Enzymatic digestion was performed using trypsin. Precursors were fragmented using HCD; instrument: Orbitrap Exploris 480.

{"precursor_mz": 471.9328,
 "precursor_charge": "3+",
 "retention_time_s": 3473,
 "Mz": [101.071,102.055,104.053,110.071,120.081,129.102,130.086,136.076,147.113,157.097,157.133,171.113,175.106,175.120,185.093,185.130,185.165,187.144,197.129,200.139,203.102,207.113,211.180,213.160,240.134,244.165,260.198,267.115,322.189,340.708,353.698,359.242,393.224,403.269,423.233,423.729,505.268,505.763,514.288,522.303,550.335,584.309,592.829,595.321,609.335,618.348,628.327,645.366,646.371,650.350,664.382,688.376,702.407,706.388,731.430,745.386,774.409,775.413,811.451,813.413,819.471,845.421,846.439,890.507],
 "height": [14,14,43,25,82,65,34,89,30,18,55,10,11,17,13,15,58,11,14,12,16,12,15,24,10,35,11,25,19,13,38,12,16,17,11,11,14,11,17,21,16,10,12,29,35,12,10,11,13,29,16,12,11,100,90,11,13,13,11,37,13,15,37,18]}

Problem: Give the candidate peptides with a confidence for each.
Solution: TTALHAIPSYAIR 0.99

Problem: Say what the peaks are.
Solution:
- 110.071: imm. H
- 136.076: imm. Y
- 175.106: a2+
- 175.120: y1+
- 185.093: b2-H2O+
- 203.102: b2+
- 322.189: int(ALH)
- 353.698: y6++
- 359.242: y3+
- 393.224: int(ALHA)
- 423.233: int(TALH)
- 514.288: y9++
- 522.303: y4+
- 595.321: b6+
- 609.335: y5+
- 688.376: y6-H2O+
- 706.388: y6+
- 819.471: y7+
- 890.507: y8+
Looks chimeric with: M[+15.9949]TIDQFNFAGKK [z=3] - y1+ 147.113, y4+ 403.269, y5+ 550.335, y6+ 664.382, y7+ 811.451